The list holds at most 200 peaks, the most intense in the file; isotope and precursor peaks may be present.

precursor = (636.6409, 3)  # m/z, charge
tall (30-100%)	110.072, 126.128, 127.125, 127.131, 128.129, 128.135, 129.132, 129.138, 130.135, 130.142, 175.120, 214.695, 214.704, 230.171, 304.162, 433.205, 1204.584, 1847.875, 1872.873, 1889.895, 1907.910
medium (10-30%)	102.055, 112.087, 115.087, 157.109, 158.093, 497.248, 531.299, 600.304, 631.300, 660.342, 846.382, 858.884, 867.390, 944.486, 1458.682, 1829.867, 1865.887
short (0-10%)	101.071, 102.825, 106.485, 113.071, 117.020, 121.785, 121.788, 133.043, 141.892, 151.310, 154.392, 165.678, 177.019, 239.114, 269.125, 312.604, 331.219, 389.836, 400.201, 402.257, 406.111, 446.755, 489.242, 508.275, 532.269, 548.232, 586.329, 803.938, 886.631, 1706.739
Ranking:
- (tmt)-TAEEC(cam)RLDRDEER, 99%
Chemical formula: C72[13C]4H127N24[15N]O30S; Calculated monoisotopic mass: 1906.9006 Da; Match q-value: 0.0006; Protein's organism: Homo sapiens; Measured neutral mass: 1906.901 Da; Order taken from the database: C5-D8
Peak assignments:
- 102.055: immonium E
- 112.087: immonium R-NH3
- 126.128: reporter ion
- 127.125: reporter ion
- 127.131: reporter ion
- 128.129: reporter ion
- 128.135: reporter ion
- 129.132: reporter ion
- 129.138: reporter ion
- 130.135: reporter ion
- 130.142: reporter ion
- 133.043: immonium C(cam)
- 157.109: y1-H2O
- 158.093: y1-NH3
- 175.120: y1
- 230.171: whole tag
- 304.162: y2
- 331.219: b1
- 402.257: b2
- 433.205: y3
- 531.299: b3
- 548.232: y4
- 660.342: b4
- 858.884: b12-NH3++
- 1204.584: b8
- 1458.682: b10-NH3
- 1907.910: parent

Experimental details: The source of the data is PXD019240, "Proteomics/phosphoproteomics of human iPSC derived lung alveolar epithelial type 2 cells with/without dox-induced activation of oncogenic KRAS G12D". Sample from Homo sapiens. Sample conditions: strain: iPSC line with NKX2-1 GFP and SFTPC tdTomato reporters; material: iPSC-derived alveolar epithelial type 2 cells; genotype: doxycycline-inducible KRAS G12D in AAVS1; extract: whole proteome; tmt mix: doxycycline vs vehicle. Cleavage enzyme: trypsin. Data acquired on Q Exactive HF-X. Fragment m/z values are singly charged equivalents where a charge could be assigned, and as recorded otherwise.